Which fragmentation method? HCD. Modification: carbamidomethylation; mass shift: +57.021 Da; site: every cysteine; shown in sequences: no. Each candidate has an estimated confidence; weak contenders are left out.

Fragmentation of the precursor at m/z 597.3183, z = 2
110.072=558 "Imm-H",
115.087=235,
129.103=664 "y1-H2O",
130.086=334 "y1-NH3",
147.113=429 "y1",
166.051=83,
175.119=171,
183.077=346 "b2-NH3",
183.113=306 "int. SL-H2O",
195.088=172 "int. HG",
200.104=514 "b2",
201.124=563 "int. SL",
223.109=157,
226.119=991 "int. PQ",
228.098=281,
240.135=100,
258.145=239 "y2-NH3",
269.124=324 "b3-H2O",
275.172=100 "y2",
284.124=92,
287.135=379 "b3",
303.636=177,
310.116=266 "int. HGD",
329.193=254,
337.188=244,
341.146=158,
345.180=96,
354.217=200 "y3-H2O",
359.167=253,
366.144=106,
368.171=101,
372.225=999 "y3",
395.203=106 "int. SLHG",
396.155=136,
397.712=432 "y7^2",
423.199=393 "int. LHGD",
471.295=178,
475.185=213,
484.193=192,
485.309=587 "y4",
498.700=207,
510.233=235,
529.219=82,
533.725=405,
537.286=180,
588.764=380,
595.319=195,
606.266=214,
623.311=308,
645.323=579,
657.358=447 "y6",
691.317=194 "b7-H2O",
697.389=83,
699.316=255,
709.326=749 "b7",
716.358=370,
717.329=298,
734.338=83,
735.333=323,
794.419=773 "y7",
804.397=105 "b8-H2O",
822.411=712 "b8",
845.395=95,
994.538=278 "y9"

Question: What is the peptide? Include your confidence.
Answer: AQSLHGDIPQK (prob. 99%)

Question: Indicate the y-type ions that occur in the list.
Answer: y1, y2, y3, y4, y6, y7 and y9.

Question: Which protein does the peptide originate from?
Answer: Nucleolar RNA helicase 2 (DDX21, Q9NR30), residues 464 to 474.

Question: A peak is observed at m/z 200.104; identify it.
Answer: You are looking at b2 at m/z 200.104, which corresponds to the first 2 residues (AQ), charge 1+.